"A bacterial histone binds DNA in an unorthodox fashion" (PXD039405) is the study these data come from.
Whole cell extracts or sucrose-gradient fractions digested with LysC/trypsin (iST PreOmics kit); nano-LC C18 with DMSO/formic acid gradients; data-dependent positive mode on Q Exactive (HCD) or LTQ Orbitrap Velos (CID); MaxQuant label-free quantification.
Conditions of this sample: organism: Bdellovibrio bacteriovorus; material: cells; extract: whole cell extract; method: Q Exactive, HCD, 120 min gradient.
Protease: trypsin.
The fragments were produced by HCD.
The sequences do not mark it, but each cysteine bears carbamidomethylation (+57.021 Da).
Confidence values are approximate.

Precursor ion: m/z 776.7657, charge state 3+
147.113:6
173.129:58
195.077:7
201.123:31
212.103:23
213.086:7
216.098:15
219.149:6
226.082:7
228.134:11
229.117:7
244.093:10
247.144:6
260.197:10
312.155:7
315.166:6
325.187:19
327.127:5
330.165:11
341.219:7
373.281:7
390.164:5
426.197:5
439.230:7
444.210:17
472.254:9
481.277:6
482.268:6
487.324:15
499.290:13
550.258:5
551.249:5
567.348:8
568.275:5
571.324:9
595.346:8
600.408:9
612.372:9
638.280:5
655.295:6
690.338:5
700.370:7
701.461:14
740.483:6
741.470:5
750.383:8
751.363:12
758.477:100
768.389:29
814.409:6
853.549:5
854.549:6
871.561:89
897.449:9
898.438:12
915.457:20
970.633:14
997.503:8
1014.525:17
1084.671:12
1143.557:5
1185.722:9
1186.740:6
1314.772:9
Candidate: SIENPNIFVETNVLGTLNLLK 0.99
Formula: C105H174N26O33
Calculated mass: 2327.2737 Da
Share of listed intensity explained: 85%
Bond coverage: 17 of 20
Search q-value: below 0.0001
Neutral mass: 2327.275 Da
Annotated peaks: 758.477 [y(7)], 871.561 [y(8)], 173.129 [a(2)], 201.123 [b(2)], 768.389 [b(7)], 212.103 [NP internal], 915.457 [b(8)], 325.187 [PNI internal], 1014.525 [b(9)], 444.210 [b(4)], 487.324 [y(4)], 216.098 [TN internal], 970.633 [y(9)], 701.461 [y(6)], 751.363 [b(7)-NH3], 898.438 [b(8)-NH3], 1084.671 [y(10)], 330.165 [b(3)], 228.134 [NI internal], 260.197 [y(2)], 244.093 [EN internal], 571.324 [PNIFV internal], 472.254 [PNIF internal], 1185.722 [y(11)], 600.408 [y(5)], 1314.772 [y(12)], 897.449 [b(8)-H2O], 750.383 [b(7)-H2O], 997.503 [b(9)-NH3], 373.281 [y(3)], 226.082 [EN-H2O internal], 312.155 [b(3)-H2O], 229.117 [VE internal], 439.230 [NPNI internal], 700.370 [PNIFVE internal], 341.219 [LNL internal], 147.113 [y(1)], 247.144 [FV internal], 219.149 [FV-CO internal], 315.166 [TNV internal], 854.549 [y(8)-H2O M+1], 853.549 [y(8)-H2O], 426.197 [b(4)-H2O], 1143.557 [b(10)], 638.280 [b(6)-NH3]